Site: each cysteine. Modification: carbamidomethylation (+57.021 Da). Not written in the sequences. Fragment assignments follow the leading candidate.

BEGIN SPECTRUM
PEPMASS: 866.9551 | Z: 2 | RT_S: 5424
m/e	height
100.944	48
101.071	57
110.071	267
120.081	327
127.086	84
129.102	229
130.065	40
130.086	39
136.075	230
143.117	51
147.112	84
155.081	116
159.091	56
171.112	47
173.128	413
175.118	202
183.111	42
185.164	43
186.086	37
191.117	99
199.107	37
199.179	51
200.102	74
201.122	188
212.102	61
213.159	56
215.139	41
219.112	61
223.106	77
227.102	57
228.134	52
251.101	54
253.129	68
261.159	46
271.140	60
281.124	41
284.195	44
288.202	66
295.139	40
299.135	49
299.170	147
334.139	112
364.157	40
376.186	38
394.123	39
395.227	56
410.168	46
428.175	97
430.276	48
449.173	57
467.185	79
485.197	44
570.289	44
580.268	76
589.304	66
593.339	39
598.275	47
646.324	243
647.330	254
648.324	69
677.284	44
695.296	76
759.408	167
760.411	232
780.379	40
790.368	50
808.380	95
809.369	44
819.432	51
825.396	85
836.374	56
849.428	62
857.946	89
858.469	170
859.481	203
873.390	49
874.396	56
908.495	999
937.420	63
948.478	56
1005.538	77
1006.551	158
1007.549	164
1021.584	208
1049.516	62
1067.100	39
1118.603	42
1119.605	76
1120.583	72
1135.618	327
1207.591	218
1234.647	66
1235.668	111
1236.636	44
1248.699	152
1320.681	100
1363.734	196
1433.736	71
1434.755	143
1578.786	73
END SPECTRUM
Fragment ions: {"120.081": "Imm-F", "127.086": "a2", "136.075": "Imm-Y", "155.081": "b2", "175.118": "y1", "212.102": "b3", "271.140": "a4", "281.124": "b4-H2O", "288.202": "y2", "299.135": "b4", "428.175": "internal-PGSAD", "430.276": "y4", "467.185": "b6-H2O", "485.197": "b6", "570.289": "a7", "580.268": "b7-H2O", "593.339": "y5", "598.275": "b7", "695.296": "b8-NH3", "808.380": "b9-NH3", "857.946": "p-H2O(2+)", "908.495": "y8", "1021.584": "y9", "1118.603": "y10-NH3", "1135.618": "y10", "1248.699": "y11", "1363.734": "y12", "1434.755": "y13"}
Candidate: GPGSADLNLPAFYAALR (almost certain)
PTMs: none
Calculated monoisotopic mass: 1731.8944 Da
Mass error: +0.7 ppm
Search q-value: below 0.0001
Likely also present: AFDYDLFVIGGGSGGVR, charge 2, m/z 865.43; its peaks: b2 219.112, b3 334.139, y7 589.304, y8 646.324, y9 759.408, y11 1005.538

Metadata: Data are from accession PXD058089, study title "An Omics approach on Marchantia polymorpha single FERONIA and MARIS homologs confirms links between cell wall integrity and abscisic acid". The sample material stems from Marchantia polymorpha. Recorded for this sample: run type: fraction series; material: thallus with rhizoids; pooled conditions: Tak-1, Tak-2, Mpfer-1, Mpmri-1; extract: strong cation exchange fractionation; fraction: SCX fraction 8. The enzyme used for digestion was trypsin. How were the spectra acquired? On Q Exactive Plus, using HCD.